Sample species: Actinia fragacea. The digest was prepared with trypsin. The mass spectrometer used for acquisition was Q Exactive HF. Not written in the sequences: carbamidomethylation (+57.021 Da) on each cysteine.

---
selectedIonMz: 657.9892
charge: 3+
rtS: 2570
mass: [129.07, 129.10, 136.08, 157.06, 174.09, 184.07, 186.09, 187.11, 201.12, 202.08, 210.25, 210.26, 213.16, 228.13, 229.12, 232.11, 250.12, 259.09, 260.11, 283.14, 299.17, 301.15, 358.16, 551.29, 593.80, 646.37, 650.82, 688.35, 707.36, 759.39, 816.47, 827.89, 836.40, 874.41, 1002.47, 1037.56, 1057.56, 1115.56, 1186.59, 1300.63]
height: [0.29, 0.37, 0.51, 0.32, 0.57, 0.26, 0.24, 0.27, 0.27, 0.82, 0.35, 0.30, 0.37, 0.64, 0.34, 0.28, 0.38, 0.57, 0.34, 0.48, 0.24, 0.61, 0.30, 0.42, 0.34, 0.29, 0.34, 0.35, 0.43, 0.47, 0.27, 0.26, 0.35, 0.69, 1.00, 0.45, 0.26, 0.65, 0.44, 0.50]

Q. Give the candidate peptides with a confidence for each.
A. NSVEEINALQDAHTQFR (prob. 0.99)

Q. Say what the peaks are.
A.
ion	m/z
y4	551.29
y5	688.35
y6	759.39
y7	874.41
y8	1002.47
y9	1115.56
y10	1186.59
y10++	593.80
y11	1300.63
y11++	650.82
y12++	707.36
y14++	836.40
b2	202.08
b3	301.15
y14-NH3++	827.89
b2-H2O	184.07
b3-H2O	283.14
a2	174.09
internal NA	186.09
internal SV	187.11
internal VE-CO	201.12
internal IN	228.13
internal VE	229.12
internal EE	259.09
internal INA	299.17
internal VEE	358.16